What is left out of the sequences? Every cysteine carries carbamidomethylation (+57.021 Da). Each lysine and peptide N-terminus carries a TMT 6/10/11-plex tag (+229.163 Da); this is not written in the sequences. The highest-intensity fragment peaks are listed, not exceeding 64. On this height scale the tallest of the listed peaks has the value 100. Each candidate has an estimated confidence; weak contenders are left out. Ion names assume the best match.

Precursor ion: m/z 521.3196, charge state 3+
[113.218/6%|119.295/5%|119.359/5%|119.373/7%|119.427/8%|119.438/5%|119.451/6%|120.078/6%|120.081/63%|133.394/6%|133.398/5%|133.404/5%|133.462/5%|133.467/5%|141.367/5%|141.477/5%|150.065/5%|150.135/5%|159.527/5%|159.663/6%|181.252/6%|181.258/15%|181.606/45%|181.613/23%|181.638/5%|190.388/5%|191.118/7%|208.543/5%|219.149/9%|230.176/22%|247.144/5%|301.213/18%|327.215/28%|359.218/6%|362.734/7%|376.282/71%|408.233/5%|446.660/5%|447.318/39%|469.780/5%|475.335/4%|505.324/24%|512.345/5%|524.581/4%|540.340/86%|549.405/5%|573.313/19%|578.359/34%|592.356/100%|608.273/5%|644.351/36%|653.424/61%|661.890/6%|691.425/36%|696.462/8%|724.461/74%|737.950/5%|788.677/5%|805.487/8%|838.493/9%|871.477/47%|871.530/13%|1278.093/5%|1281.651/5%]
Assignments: y1 +K 376.282; y2 +E 505.324; y3 +S 592.356; y4 +V 691.425; y5 +F 838.493; b1 +A 301.213; b4 +PAA 540.340; b5 +L 653.424; b6 +A 724.461; b7 +F 871.530; a4 512.345; internal FV 247.144; imm(F) 120.081
Rank 1: APAALAFVSEK - 99%
Molecular formula: C67[13C]8H122N14[15N]2O19; Mass error: +5.7 ppm; Matched intensity: 51%; Cleavages seen: 8 of 10; From protein: Transcriptional repressor PaaX (paaX, P76086); Species: Escherichia coli; Peptide ends: one end was not made by the enzyme; Order not shown by the fragments: P2-A4

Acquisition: Origin (species): Escherichia coli. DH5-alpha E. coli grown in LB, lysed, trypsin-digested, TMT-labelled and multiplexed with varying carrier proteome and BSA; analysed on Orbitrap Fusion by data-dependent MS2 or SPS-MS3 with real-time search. Sample conditions: strain: DH5-alpha; material: cell lysate digest; medium: LB broth. Digestion was done with trypsin. The instrument was Orbitrap Fusion, and the fragmentation method was HCD.